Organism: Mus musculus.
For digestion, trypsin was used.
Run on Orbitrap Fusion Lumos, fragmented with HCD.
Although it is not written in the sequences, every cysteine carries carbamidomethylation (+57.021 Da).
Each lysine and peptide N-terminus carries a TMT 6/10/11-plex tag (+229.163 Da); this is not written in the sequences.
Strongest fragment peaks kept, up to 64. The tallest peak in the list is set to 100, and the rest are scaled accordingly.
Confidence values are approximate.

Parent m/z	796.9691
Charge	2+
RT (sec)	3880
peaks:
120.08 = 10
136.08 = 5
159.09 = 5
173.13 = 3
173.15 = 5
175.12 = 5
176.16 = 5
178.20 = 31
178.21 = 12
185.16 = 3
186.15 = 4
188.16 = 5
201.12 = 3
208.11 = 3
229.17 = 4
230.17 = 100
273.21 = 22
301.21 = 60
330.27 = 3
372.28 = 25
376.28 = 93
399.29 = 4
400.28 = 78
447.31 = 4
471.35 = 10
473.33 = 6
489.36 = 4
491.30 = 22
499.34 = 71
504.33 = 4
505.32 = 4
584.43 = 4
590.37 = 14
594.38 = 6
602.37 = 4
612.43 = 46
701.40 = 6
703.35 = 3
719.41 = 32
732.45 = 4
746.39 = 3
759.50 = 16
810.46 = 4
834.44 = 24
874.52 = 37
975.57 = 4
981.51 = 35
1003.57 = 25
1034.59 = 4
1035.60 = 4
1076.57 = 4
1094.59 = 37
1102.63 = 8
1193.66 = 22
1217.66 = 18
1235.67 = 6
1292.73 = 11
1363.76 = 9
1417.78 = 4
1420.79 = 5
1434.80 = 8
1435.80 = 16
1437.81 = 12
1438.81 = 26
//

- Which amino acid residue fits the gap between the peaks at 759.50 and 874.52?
  They sit 115.02 apart, and that matches aspartate (D) (residue mass 115.03).

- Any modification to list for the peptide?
  No, nothing to report.

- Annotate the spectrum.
  376.28 [y1] | 491.30 [y2] | 590.37 [y3] | 719.41 [y4] | 834.44 [y5] | 981.51 [y6] | 1094.59 [y7] | 1193.66 [y8] | 1292.73 [y9] | 301.21 [b1] | 400.28 [b2] | 499.34 [b3] | 612.43 [b4] | 759.50 [b5] | 874.52 [b6] | 1003.57 [b7] | 1102.63 [b8] | 1217.66 [b9] | 701.40 [y4-H2O] | 1076.57 [y7-H2O] | 273.21 [a1] | 372.28 [a2] | 471.35 [a3] | 584.43 [a4] | 975.57 [a7] | 120.08 [immonium F] | 230.17 [intact tag]

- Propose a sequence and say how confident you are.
  AVVLFDEVDK - secure